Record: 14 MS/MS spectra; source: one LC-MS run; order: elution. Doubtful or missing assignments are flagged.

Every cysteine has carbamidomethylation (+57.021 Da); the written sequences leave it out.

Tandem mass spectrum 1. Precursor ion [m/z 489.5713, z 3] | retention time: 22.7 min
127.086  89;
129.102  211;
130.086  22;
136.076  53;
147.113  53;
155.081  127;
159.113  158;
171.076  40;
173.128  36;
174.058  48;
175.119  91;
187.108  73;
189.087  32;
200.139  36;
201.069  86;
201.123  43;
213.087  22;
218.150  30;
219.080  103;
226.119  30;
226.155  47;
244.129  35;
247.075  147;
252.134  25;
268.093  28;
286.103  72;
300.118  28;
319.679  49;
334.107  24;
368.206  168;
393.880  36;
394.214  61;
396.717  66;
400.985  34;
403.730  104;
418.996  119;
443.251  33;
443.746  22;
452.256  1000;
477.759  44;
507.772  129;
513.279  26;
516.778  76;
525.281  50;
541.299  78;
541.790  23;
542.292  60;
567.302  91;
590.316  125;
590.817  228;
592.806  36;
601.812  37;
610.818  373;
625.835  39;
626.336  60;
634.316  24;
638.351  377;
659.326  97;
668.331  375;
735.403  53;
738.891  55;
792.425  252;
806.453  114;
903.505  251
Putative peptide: unknown

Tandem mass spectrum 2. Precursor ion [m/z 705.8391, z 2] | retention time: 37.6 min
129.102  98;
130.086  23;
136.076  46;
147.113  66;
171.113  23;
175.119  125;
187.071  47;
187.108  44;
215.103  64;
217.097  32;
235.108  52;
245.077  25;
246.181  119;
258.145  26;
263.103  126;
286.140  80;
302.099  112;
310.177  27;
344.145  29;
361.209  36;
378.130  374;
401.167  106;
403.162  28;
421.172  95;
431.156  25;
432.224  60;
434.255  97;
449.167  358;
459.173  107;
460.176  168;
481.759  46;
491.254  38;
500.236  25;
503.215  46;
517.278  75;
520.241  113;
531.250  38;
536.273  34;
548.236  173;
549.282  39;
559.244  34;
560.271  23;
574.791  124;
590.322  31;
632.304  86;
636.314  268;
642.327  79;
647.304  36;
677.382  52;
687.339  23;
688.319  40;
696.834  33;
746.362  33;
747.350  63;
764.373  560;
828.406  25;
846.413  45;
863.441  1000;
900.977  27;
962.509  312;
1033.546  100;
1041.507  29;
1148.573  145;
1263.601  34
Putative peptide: no reliable match

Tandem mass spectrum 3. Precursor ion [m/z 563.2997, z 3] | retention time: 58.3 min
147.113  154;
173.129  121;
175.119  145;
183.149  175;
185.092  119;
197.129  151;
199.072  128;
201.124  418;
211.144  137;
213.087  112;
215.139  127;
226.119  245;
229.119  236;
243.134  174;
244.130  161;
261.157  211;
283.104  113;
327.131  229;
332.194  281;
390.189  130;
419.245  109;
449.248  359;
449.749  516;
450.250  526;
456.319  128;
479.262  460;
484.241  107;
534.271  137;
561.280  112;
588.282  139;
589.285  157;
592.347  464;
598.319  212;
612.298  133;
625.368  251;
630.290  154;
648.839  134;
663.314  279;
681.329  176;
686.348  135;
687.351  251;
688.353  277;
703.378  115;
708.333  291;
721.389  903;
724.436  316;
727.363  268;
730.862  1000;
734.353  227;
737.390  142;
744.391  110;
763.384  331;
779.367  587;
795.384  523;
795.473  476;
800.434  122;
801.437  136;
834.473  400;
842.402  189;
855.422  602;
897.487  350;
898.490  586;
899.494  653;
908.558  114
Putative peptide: none found
Some peaks fit a peptide that may have been co-isolated: HGLPSSEAIAVVEHIK/3 at m/z 562.98, with y1 147.113, y5 625.368, b7 708.333, y6 724.436, b8 779.367, y7 795.473, y8 908.558

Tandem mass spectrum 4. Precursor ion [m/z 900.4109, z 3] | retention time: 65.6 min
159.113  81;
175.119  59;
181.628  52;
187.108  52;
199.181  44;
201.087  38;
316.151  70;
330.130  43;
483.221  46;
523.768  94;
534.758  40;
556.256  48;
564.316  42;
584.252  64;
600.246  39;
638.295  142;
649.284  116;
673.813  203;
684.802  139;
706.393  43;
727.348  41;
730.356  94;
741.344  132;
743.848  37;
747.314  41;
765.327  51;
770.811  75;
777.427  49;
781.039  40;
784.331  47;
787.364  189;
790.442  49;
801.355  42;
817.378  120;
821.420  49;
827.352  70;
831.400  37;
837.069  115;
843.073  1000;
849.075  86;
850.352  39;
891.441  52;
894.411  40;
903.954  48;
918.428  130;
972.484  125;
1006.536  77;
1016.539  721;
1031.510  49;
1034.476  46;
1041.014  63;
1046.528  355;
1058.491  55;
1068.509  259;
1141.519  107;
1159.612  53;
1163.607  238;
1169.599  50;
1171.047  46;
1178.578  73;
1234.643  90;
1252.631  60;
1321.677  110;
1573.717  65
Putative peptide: unidentified
Some peaks fit a peptide that may have been co-isolated: GTMSTSAFPESGSSLALR/2 at m/z 899.94, with y1 175.119, y8 790.442, y10 1016.539, y11 1163.607, y12 1234.643, y13 1321.677

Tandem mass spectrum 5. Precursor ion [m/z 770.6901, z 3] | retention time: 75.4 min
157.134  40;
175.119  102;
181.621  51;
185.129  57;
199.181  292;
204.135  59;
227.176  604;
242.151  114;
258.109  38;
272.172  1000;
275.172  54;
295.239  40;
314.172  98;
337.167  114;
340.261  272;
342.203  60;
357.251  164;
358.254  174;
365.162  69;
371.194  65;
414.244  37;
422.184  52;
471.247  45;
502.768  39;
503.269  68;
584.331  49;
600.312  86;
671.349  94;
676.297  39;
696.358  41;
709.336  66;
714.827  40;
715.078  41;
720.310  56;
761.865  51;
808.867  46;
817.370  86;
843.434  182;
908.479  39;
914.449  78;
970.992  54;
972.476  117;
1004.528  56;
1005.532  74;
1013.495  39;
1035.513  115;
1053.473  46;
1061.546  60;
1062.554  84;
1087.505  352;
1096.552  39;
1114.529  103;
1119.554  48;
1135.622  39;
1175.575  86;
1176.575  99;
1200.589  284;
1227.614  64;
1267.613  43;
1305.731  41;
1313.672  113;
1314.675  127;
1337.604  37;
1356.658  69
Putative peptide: no peptide assigned
Some peaks fit a peptide that may have been co-isolated: ILIIDEATANVDPR/2 at m/z 770.42, with y1 175.119, b2 227.176, y2 272.172, b3 340.261, y5 600.312, y6 671.349, y8 843.434, y9 972.476, y10 1087.505, y11 1200.589, y12 1313.672

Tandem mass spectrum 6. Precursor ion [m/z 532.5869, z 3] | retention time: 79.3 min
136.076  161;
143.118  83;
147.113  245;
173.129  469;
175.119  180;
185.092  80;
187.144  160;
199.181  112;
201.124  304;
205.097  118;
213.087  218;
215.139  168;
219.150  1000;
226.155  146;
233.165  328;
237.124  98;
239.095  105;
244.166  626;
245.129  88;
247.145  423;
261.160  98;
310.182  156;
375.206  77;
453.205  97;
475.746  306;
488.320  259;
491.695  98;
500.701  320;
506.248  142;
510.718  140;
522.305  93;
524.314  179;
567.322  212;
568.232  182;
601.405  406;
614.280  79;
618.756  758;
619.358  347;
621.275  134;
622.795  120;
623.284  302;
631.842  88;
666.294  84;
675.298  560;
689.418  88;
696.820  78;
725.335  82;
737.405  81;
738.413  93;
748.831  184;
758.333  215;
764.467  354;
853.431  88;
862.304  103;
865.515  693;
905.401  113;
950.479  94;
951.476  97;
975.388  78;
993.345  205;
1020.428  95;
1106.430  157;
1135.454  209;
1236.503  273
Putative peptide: none found
Some peaks fit a peptide that may have been co-isolated: VFITDDFHDMMPK/3 at m/z 532.58, with y1 147.113, y2 244.166, b2 247.145, y3 375.206, y4 506.248, y5 621.275, y6 758.333, y7 905.401, y8 1020.428, y9 1135.454, y10 1236.503

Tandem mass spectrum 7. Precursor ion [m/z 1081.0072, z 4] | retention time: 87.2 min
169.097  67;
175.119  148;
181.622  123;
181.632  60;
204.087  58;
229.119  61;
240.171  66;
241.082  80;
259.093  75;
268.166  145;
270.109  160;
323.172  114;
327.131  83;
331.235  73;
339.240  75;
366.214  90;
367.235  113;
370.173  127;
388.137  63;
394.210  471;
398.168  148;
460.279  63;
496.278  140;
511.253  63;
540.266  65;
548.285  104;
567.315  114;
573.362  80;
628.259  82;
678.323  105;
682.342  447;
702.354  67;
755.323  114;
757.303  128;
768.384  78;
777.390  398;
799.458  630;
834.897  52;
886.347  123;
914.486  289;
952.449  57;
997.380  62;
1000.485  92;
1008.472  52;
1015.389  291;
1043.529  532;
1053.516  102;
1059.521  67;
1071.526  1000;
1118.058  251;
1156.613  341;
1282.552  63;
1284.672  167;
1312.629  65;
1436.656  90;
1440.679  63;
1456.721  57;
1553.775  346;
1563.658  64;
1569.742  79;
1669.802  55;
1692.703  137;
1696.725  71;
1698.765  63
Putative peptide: unknown

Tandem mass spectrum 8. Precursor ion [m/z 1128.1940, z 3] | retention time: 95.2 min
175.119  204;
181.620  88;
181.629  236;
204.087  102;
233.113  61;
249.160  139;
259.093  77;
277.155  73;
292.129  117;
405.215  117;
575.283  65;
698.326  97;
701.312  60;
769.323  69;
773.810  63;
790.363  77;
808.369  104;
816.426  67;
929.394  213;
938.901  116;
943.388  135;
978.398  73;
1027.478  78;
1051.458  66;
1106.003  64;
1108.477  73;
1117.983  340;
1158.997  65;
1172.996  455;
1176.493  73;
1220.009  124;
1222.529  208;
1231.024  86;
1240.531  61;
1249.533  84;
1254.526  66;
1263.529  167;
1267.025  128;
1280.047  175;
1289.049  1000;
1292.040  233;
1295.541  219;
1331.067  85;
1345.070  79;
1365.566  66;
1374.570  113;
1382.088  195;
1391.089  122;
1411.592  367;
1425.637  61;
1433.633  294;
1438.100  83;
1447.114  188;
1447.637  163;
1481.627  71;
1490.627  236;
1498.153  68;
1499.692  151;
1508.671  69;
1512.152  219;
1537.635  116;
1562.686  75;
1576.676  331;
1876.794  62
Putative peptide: not identified

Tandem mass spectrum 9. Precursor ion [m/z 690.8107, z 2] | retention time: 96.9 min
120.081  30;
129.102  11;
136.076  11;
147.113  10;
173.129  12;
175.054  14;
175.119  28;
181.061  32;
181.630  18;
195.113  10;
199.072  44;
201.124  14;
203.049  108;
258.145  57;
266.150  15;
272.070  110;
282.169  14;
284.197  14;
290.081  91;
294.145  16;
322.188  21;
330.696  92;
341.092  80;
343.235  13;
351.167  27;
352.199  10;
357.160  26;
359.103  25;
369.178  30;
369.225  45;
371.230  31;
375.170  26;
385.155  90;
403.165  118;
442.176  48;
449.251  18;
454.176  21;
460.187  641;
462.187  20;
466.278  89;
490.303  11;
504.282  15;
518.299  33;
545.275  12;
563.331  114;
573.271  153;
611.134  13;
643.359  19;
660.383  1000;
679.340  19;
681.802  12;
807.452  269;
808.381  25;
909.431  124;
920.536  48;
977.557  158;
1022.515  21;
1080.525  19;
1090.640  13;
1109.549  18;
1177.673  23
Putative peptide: unknown

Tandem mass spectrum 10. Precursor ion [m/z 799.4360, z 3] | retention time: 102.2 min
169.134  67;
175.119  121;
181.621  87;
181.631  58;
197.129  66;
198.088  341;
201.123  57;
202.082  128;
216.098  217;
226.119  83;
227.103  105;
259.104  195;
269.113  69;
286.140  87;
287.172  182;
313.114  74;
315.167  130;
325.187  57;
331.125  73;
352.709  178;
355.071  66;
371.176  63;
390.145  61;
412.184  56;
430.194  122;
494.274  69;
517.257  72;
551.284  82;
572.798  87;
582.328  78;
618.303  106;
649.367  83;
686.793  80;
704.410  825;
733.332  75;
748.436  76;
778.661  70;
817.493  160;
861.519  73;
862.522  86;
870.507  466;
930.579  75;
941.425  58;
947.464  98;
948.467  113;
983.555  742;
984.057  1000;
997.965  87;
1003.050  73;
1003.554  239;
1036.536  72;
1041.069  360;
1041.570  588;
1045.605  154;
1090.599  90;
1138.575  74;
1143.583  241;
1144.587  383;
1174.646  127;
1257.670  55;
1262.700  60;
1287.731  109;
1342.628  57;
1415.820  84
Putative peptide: unknown
Some peaks fit a peptide that may have been co-isolated: GSAVDPEPQVKLEDILPLAFTR/3 at m/z 799.10, with y1 175.119, b3 216.098, b4 315.167, b5 430.194, y4 494.274, y6 704.410, y7 817.493, y8 930.579, y9 1045.605, y10 1174.646, y11 1287.731, y12 1415.820

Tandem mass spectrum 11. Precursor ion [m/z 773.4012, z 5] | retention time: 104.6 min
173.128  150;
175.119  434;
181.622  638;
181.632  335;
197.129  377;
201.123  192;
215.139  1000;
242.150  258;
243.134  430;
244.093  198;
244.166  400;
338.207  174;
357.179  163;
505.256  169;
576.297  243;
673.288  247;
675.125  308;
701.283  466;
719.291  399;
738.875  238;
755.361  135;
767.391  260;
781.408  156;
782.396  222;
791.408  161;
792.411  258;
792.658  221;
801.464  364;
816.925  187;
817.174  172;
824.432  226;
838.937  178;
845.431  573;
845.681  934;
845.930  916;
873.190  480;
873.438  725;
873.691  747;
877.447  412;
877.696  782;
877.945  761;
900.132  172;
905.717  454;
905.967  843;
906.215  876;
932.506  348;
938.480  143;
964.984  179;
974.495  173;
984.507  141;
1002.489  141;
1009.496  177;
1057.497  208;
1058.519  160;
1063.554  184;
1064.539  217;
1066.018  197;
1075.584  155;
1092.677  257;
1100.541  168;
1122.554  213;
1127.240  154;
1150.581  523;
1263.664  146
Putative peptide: unassigned

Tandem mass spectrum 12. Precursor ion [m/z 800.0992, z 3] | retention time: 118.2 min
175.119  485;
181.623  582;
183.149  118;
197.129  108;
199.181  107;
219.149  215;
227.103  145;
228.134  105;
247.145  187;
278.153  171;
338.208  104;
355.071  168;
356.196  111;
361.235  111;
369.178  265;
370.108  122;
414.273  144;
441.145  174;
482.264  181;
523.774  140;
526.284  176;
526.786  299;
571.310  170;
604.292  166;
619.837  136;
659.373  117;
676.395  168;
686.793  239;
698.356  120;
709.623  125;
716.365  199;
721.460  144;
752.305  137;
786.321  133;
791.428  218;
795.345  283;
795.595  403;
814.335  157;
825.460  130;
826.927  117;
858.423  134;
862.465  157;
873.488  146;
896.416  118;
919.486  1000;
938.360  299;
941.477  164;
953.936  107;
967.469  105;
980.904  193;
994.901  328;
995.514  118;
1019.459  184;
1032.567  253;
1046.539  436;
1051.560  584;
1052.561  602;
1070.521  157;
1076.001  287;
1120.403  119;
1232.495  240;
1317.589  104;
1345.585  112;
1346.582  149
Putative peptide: no reliable match
Some peaks fit a peptide that may have been co-isolated: QLTEMLPSILNQLGADSLTSLR/3 at m/z 800.77, with y1 175.119, y6 676.395, b6 716.365, y7 791.428, y8 862.465, y9 919.486, y10 1032.567

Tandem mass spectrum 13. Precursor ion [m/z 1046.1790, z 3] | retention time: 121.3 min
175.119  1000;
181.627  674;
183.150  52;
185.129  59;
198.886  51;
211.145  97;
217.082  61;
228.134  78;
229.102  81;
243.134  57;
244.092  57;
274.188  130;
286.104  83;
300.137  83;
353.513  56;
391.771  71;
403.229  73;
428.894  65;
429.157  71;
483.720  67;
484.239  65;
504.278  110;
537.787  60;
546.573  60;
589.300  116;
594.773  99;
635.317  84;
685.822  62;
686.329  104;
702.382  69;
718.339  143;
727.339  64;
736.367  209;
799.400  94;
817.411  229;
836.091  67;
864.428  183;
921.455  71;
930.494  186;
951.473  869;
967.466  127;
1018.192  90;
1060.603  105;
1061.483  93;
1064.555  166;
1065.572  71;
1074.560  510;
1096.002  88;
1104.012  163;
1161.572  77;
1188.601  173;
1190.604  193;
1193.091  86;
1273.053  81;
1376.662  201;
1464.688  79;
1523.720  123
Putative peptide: unassigned
Some peaks fit a peptide that may have been co-isolated: AFADALEVIPMALSENSGMNPIQTMTEVR/3 at m/z 1045.85, with y1 175.119, y2 274.188, y3 403.229, y4 504.278, b6 589.300, y5 635.317, b7 718.339, y6 736.367, b8 817.411, y7 864.428, b9 930.494, y9 1074.560, y10 1188.601, y12 1376.662

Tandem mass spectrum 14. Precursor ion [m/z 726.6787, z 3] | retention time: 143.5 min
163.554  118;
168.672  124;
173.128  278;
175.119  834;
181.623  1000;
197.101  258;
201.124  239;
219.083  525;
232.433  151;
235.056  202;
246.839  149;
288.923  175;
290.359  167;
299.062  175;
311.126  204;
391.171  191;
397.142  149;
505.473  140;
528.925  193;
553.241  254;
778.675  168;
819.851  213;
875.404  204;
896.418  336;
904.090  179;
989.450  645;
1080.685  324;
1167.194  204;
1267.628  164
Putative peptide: unassigned

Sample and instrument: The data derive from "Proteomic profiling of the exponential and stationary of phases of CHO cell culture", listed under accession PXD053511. The sample comes from Cricetulus griseus. The sample: strain: CHO-K1GS (non-antibody producing); material: cell pellet; medium: CD FortiCHO with 4 mM L-glutamine; treatment: cycloheximide before harvest; dose: 100 µg/ml for 5 min; time: 96 h (exponential phase). The enzyme used for digestion was trypsin. Tandem mass spectra were obtained on Orbitrap Eclipse by means of HCD fragmentation.